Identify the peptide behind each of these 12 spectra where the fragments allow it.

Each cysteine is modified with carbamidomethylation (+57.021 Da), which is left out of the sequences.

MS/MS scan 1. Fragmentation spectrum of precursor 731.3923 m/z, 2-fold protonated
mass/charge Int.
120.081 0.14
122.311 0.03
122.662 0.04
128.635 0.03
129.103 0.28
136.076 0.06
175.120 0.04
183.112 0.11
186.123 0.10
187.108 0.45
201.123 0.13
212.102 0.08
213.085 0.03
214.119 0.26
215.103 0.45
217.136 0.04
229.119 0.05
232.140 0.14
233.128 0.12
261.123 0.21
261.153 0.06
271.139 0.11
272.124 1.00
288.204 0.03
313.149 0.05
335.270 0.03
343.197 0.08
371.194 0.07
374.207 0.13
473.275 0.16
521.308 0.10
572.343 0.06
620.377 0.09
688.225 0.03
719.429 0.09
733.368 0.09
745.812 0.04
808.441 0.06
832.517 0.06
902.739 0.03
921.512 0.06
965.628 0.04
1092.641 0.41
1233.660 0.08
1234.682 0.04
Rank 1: EVPNTLFQ[+0.9840]MLLR
How sure: 45%
Next best: none
Measured neutral mass: 1460.770 Da
Annotated peaks: 120.081 [imm F], 175.120 [y(1)], 201.123 [a(2)], 229.119 [b(2)], 288.204 [y(2)], 808.441 [y(6)], 1233.660 [y(10)]

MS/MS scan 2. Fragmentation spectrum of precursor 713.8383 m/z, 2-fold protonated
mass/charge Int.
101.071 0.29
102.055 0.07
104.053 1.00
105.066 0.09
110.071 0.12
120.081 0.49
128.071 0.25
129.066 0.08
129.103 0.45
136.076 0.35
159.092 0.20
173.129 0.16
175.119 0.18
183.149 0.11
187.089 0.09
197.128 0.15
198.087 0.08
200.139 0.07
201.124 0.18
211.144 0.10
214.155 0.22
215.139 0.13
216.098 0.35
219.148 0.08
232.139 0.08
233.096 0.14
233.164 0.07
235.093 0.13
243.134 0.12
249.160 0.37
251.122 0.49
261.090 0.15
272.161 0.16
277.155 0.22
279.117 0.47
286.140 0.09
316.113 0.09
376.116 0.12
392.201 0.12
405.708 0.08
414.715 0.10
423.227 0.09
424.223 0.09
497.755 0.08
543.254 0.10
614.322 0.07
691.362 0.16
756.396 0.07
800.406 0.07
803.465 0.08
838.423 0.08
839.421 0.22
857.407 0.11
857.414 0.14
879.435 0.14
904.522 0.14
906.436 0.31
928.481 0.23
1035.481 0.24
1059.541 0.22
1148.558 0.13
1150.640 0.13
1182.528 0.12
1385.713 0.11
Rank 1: MFLEN[+0.9840]GSIMEVR
How sure: 50%
Next best: none
Measured neutral mass: 1425.662 Da
Annotated peaks: 102.055 [imm E], 104.053 [imm M], 120.081 [imm F], 175.119 [y(1)], 251.122 [a(2)], 279.117 [b(2)], 392.201 [b(3)], 906.436 [y(8)], 1035.481 [y(9)], 1148.558 [y(10)]

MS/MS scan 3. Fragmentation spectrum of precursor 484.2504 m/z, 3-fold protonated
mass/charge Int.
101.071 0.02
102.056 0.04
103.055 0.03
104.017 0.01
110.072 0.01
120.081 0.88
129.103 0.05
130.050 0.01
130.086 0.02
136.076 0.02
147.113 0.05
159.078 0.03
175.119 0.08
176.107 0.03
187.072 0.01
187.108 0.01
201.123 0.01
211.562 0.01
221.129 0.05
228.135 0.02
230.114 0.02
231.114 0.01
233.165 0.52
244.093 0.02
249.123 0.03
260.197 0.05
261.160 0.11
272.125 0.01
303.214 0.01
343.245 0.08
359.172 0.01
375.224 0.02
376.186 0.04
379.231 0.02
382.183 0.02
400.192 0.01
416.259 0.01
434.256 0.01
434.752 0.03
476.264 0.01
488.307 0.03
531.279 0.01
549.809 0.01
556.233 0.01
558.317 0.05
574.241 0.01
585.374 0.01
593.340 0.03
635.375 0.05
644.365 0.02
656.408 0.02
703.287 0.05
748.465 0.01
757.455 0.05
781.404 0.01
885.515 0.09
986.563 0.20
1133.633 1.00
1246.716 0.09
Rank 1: ER[+14.0157]NCELFLDLK
How sure: 30%
Next best: E[+14.0157]RNCELFLDLK (20%); ERNCE[+14.0157]LFLDLK (20%)
Too few site-determining ions to place the modification firmly.
Measured neutral mass: 1449.729 Da
Annotated peaks, assuming the first: 102.056 [a(1)], 120.081 [imm F], 129.103 [y(1)-H2O], 130.086 [y(1)-NH3], 147.113 [y(1)], 260.197 [y(2)], 375.224 [y(3)], 376.186 [internal FLD], 488.307 [y(4)], 556.233 [b(4)-H2O], 574.241 [b(4)], 635.375 [y(5)], 703.287 [b(5)], 748.465 [y(6)]

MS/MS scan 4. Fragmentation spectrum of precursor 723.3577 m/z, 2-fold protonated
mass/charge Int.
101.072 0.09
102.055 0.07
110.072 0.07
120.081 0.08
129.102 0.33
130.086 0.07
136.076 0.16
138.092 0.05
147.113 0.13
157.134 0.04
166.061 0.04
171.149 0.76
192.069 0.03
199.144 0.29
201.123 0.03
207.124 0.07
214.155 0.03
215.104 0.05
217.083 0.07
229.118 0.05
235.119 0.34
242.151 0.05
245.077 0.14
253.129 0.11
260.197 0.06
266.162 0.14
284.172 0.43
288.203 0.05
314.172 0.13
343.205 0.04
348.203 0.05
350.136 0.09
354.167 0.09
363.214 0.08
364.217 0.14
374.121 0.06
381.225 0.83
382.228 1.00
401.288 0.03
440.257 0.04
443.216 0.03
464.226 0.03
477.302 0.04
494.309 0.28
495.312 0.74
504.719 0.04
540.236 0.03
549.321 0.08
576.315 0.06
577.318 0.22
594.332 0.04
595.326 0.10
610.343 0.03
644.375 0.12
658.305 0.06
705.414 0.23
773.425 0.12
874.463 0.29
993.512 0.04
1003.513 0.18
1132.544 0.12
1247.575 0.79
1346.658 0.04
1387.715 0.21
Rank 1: VVDEETQ[+0.9840]NELLR
How sure: 98%
Next best: none
Source protein: Uncharacterized protein YceE (yceE, O34384); Measured neutral mass: 1444.701 Da
Annotated peaks: 102.055 [imm E], 171.149 [a(2)], 199.144 [b(2)], 288.203 [y(2)], 314.172 [b(3)], 374.121 [internal DEE], 401.288 [y(3)], 443.216 [b(4)], 644.375 [y(5)], 773.425 [y(6)], 874.463 [y(7)], 1003.513 [y(8)], 1132.544 [y(9)], 1247.575 [y(10)], 1346.658 [y(11)]

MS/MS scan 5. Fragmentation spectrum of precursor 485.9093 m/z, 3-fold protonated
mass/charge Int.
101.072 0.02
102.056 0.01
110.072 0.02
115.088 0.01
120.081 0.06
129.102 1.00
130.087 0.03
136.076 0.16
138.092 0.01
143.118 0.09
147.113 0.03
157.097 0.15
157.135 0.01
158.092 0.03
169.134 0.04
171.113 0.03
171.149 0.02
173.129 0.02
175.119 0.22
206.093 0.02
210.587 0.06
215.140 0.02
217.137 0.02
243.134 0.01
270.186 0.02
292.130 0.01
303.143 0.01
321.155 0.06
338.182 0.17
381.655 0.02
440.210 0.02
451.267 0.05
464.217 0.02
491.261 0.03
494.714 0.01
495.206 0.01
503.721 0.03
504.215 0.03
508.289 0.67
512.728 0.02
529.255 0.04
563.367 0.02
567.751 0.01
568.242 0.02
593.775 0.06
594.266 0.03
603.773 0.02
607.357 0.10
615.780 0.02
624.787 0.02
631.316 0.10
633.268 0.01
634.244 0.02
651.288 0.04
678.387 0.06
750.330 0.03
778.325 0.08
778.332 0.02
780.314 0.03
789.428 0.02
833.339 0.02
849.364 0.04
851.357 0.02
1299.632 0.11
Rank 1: GVLENGGEAVGLYR + a sodium ion in place of a proton (+21.982 Da) (site open)
How sure: 90%
Next best: none
Source protein: Phosphoenolpyruvate-protein phosphotransferase (ptsI, P08838); Measured neutral mass: 1454.706 Da
Annotated peaks: 102.056 [imm E], 129.102 [a(2)], 136.076 [imm Y], 143.118 [internal AV-CO], 157.097 [b(2)], 158.092 [y(1)-NH3], 171.113 [internal AV], 175.119 [y(1)], 215.140 [internal LE-CO], 243.134 [internal LE], 270.186 [b(3)], 321.155 [y(2)-NH3], 338.182 [y(2)], 451.267 [y(3)], 491.261 [y(4)-NH3], 508.289 [y(4)], 529.255 [y(10)²⁺], 593.775 [y(11)²⁺], 607.357 [y(5)], 678.387 [y(6)], 778.332 [b(8)], 849.364 [b(9)], 1299.632 [y(12)]

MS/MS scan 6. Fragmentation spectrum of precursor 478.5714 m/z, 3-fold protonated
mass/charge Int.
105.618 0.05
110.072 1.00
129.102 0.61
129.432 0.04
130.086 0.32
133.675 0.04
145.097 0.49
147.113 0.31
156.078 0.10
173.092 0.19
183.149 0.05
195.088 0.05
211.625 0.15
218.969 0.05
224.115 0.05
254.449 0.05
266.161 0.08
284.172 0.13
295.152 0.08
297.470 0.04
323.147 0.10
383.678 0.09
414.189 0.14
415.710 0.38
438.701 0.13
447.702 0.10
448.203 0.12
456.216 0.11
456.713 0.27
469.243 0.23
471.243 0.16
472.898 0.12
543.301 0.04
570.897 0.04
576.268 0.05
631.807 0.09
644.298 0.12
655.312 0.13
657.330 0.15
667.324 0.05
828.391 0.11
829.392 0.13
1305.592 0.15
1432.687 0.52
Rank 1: TAVRNN[+0.9840]GGGHANHK
How sure: 75%
Next best: TAVRN[+0.9840]NGGGHANHK (15%)
Too few site-determining ions to place the modification firmly.
Source protein: Superoxide dismutase [Mn] (sodA, P54375); Measured neutral mass: 1432.692 Da
Annotated peaks, assuming the first: 110.072 [imm H], 129.102 [y(1)-H2O], 130.086 [y(1)-NH3], 145.097 [a(2)], 147.113 [y(1)], 173.092 [b(2)], 195.088 [internal GH], 266.161 [y(2)-H2O], 284.172 [y(2)], 323.147 [internal HAN], 469.243 [y(4)], 472.898 [p-NH3³⁺], 644.298 [b(13)²⁺], 657.330 [b(6)], 828.391 [b(9)]

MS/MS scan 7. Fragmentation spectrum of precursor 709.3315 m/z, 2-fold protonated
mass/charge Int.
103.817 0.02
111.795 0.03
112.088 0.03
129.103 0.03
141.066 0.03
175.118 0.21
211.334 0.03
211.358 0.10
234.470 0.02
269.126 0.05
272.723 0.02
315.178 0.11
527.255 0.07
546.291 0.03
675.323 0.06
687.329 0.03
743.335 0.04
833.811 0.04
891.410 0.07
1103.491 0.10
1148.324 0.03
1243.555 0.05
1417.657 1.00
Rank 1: GTRPDTN[+0.9840]EEIER
How sure: 90%
Next best: none
Source protein: Elongation factor G (fusA, P80868); Measured neutral mass: 1416.648 Da
Annotated peaks: 112.088 [imm R-NH3], 141.066 [b(2)-H2O], 175.118 [y(1)], 315.178 [b(3)], 527.255 [b(5)], 546.291 [y(4)], 675.323 [y(5)], 743.335 [b(7)], 891.410 [y(7)], 1103.491 [y(9)], 1243.555 [b(11)], 1417.657 [p]

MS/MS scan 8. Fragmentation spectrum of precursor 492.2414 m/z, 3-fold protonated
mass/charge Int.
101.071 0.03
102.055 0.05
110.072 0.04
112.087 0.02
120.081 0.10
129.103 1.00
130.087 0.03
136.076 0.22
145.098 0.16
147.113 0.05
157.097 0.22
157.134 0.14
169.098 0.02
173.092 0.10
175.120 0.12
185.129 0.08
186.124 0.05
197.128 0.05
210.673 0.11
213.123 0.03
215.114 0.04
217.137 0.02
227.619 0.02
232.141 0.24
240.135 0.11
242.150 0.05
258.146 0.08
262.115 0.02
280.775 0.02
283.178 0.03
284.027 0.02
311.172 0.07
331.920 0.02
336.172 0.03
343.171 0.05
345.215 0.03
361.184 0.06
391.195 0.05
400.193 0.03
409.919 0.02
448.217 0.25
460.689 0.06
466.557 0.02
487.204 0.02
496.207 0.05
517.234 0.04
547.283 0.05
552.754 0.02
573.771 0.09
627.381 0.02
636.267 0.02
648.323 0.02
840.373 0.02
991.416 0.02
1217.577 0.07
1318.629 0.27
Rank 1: GVTAIAYETVSEGR, carrying a sodium ion in place of a proton (+21.982 Da) at an undetermined site
How sure: 90%
Next best: none
Source protein: Alanine dehydrogenase (ald, Q08352); Measured neutral mass: 1473.702 Da
Annotated peaks: 102.055 [imm E], 112.087 [imm R-NH3], 129.103 [a(2)], 136.076 [imm Y], 145.098 [internal TA-CO], 157.097 [b(2)], 157.134 [internal AI-CO], 173.092 [internal TA], 175.120 [y(1)], 185.129 [internal AI], 215.114 [y(2)-NH3], 232.141 [y(2)], 240.135 [b(3)-H2O], 258.146 [b(3)], 311.172 [b(4)-H2O], 343.171 [y(3)-H2O], 361.184 [y(3)], 448.217 [y(4)], 517.234 [y(9)²⁺], 547.283 [y(5)], 573.771 [y(10)²⁺], 1217.577 [y(11)], 1318.629 [y(12)]

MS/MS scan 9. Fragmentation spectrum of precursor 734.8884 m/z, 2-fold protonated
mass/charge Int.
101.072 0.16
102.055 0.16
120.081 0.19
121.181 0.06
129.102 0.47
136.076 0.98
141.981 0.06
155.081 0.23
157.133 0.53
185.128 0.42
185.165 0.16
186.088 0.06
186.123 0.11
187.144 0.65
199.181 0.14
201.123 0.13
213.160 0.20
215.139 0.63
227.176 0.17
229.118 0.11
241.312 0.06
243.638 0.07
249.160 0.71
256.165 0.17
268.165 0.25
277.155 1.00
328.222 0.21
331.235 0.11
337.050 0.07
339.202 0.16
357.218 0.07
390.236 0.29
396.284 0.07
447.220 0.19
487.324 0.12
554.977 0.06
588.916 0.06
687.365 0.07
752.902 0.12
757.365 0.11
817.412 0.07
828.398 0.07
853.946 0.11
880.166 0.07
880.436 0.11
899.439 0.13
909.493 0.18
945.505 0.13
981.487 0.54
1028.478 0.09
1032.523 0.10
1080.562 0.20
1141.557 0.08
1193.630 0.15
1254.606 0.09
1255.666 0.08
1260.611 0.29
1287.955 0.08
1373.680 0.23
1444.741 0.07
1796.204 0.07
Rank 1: TILLEAAYFN[+0.9840]GQK
How sure: 80%
Next best: TILLEAAYFNGQ[+0.9840]K (15%)
Too few site-determining ions to place the modification firmly.
Source protein: Phenylalanine--tRNA ligase beta subunit (pheT, P17922); Measured neutral mass: 1467.762 Da
Annotated peaks, assuming the first: 101.072 [imm Q], 102.055 [imm E], 120.081 [imm F], 129.102 [y(1)-H2O], 136.076 [imm Y], 187.144 [a(2)], 215.139 [b(2)], 328.222 [b(3)], 447.220 [y(4)], 757.365 [y(6)], 828.398 [y(7)], 899.439 [y(8)], 1028.478 [y(9)], 1141.557 [y(10)]

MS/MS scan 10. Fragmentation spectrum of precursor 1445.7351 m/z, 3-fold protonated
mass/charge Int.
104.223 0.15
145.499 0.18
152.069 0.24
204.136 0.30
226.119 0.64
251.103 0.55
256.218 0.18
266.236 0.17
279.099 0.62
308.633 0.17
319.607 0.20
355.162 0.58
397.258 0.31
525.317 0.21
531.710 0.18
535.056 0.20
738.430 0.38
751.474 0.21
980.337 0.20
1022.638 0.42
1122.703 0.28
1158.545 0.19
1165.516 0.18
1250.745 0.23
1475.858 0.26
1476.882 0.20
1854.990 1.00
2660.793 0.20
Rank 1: TMSPEELKAM[+15.9949]DAGIILSNTYHLWLRPGQDIVKEAGGLHK
How sure: 45%
Next best: GIIINEDNFALSEM[+15.9949]IQWIWRSAIRNGQDINIYVPSSR (10%)
More than one sequence is compatible with the scan.
Measured neutral mass: 4334.183 Da
Annotated peaks, assuming the first: 397.258 [y(3)]

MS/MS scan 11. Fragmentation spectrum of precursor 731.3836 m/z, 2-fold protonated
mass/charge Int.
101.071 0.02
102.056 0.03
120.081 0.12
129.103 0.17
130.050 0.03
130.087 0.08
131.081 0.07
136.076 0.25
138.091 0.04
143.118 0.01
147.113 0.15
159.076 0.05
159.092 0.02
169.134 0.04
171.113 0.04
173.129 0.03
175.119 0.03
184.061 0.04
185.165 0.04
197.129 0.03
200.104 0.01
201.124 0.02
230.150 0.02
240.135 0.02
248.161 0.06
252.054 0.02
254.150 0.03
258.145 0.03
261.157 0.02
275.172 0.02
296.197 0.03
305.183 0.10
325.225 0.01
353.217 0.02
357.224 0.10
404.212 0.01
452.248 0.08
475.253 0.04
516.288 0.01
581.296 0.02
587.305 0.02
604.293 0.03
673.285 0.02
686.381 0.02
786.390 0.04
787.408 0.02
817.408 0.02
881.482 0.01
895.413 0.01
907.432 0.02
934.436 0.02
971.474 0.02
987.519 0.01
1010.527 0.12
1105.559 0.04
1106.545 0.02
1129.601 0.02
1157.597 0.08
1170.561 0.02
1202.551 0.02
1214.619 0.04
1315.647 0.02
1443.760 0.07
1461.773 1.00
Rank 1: SLRPIGQEEFGTK
How sure: 90%
Next best: none
Source protein: Aspartyl/glutamyl-tRNA(Asn/Gln) amidotransferase subunit B (gatB, O30509); Measured neutral mass: 1460.753 Da
Annotated peaks: 101.071 [imm Q], 102.056 [imm E], 120.081 [imm F], 129.103 [y(1)-H2O], 130.087 [y(1)-NH3], 147.113 [y(1)], 173.129 [a(2)], 201.124 [b(2)], 230.150 [y(2)-H2O], 248.161 [y(2)], 305.183 [y(3)], 357.224 [b(3)], 452.248 [y(4)], 581.296 [y(5)], 881.482 [b(8)], 895.413 [y(8)], 1010.527 [b(9)], 1105.559 [y(10)], 1129.601 [a(10)], 1157.597 [b(10)], 1214.619 [b(11)], 1315.647 [b(12)], 1461.773 [p]

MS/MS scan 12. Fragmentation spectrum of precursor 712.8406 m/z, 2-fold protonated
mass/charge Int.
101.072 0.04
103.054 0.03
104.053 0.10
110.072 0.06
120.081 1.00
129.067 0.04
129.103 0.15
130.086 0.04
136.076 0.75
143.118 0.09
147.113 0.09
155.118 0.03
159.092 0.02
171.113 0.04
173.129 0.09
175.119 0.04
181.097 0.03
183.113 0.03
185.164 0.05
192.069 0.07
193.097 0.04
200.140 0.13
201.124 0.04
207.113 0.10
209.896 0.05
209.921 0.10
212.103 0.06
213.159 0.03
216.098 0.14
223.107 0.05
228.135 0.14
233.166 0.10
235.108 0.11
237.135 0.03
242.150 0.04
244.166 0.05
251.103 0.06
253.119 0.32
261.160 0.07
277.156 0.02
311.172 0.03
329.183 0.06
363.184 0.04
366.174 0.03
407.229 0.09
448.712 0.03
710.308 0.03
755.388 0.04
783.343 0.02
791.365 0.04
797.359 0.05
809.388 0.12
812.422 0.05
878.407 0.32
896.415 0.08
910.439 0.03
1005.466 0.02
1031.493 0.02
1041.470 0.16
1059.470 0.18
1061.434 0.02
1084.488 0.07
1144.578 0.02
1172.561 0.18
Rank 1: VHEQQ[+0.9840]SVSYLFS
How sure: 50%
Next best: VHEQ[+0.9840]QSVSYLFS (45%)
Too few site-determining ions to place the modification firmly.
Source protein: Ribose-phosphate pyrophosphokinase (prs, P14193); Measured neutral mass: 1423.667 Da
Annotated peaks, assuming the first: 101.072 [imm Q], 110.072 [imm H], 120.081 [imm F], 136.076 [imm Y], 223.107 [internal SY-CO], 233.166 [internal LF-CO], 235.108 [y(2)-H2O], 237.135 [b(2)], 251.103 [internal SY], 253.119 [y(2)], 261.160 [internal LF], 277.156 [internal YL], 366.174 [b(3)], 448.712 [b(8)²⁺], 710.308 [b(6)], 791.365 [b(7)-H2O], 809.388 [b(7)], 878.407 [b(8)-H2O], 896.415 [b(8)], 1041.470 [b(9)-H2O], 1059.470 [b(9)], 1172.561 [b(10)]

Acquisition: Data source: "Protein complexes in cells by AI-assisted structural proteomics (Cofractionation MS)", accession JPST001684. The origin of the sample is Bacillus subtilis subsp. subtilis str. 168. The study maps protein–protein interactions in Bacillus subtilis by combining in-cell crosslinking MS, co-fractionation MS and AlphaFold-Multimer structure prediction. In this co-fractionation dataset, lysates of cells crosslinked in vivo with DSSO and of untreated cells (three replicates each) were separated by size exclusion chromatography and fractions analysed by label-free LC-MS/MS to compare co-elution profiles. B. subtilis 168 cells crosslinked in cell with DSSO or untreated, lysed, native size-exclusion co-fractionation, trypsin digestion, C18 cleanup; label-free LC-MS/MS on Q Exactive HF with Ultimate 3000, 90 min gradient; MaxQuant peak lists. Cleavage enzyme: trypsin.